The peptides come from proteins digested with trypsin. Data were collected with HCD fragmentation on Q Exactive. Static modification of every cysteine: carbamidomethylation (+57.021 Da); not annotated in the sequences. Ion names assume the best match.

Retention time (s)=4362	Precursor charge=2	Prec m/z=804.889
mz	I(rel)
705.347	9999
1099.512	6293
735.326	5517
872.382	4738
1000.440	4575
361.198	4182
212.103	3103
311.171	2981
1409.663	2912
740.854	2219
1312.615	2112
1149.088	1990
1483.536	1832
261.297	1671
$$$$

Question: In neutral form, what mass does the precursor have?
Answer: 1607.763 Da; that is (m/z − 1.00728) times 2.

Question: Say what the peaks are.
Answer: 361.198: y(2)+; 735.326: y(6)+; 872.382: y(7)+; 1000.440: y(8)+; 1099.512: y(9)+; 1312.615: y(11)+; 1409.663: y(12)+; 705.347: y(12)++; 740.854: y(13)++; 212.103: PN internal; 311.171: PNV internal

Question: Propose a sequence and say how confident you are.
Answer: GAAPNVVQHGMGEWR - secure, 99%

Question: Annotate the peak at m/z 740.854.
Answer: The identity of the m/z 740.854 peak is y(13)++: the last 13 residues (APNVVQHGMGEWR), charge 2+.

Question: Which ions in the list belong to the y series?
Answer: y2, y6, y7, y8, y9, y11, y12 and y13.

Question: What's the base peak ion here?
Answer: m/z 705.347 is labelled y(12)++, which refers to the last 12 residues (PNVVQHGMGEWR), charge 2+.